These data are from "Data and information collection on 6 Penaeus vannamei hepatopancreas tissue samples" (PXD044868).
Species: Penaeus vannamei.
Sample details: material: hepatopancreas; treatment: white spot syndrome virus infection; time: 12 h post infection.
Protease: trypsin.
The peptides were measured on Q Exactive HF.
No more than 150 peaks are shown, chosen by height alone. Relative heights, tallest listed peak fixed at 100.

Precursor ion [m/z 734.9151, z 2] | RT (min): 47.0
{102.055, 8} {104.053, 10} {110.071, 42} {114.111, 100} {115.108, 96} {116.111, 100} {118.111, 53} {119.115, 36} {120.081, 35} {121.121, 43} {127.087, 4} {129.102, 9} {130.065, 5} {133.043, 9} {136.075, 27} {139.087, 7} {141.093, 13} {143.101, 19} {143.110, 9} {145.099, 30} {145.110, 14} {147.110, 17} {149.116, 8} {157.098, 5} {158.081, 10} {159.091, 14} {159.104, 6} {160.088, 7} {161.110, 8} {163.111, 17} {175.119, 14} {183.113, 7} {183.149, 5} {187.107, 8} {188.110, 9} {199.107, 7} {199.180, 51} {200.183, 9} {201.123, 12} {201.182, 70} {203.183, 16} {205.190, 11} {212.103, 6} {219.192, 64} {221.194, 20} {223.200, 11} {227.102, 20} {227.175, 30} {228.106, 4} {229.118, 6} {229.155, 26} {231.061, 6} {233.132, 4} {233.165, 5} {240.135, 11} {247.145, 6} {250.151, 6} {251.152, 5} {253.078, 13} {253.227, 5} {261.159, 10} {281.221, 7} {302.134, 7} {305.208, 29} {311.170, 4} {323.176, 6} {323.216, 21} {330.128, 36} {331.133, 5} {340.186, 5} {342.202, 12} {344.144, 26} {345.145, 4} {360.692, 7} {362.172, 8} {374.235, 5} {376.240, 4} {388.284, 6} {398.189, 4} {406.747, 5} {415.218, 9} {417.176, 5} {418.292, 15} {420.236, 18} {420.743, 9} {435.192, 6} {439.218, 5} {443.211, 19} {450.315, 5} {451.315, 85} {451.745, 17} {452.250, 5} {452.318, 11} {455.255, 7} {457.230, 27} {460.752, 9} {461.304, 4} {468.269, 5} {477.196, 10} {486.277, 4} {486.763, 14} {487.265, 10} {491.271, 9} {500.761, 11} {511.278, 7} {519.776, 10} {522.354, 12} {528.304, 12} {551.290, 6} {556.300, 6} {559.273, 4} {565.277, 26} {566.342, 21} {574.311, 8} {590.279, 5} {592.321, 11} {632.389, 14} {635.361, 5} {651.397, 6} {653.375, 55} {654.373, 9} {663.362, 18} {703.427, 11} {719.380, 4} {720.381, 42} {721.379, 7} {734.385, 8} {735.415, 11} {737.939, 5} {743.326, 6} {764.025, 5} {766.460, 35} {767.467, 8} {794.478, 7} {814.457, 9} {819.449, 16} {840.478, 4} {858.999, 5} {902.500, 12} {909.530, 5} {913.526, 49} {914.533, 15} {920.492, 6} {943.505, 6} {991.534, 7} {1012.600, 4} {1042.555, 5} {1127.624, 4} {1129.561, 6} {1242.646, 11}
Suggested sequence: LLDDVFLSDK(+304.21) [secure, 99%]
Modifications: an iTRAQ 8-plex tag on K10; Molecular formula: C60[13C]7H109N14[15N]O21; Precursor mass error: +2.0 ppm; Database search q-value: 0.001; Taxon: Penaeus vannamei
Explained peaks: 451.32 y1, 566.34 y2, 653.38 y3, 766.46 y4, 913.53 y5, 1012.60 y6, 1127.62 y7, 1242.65 y8, 227.18 b2, 342.20 b3, 457.23 b4, 556.30 b5, 635.36 y3-H2O, 439.22 b4-H2O, 199.18 a2, 528.30 a5, 330.13 int(DDV), 344.14 int(LDD), 362.17 int(DVF), 443.21 int(LDDV), 477.20 int(DDVF), 114.11 reporter, 115.11 reporter, 116.11 reporter, 118.11 reporter, 119.12 reporter, 121.12 reporter, 200.18 a2 M+1, 331.13 int(DDV) M+1, 345.15 int(LDD) M+1, 452.32 y1 M+1, 654.37 y3 M+1, 767.47 y4 M+1, 914.53 y5 M+1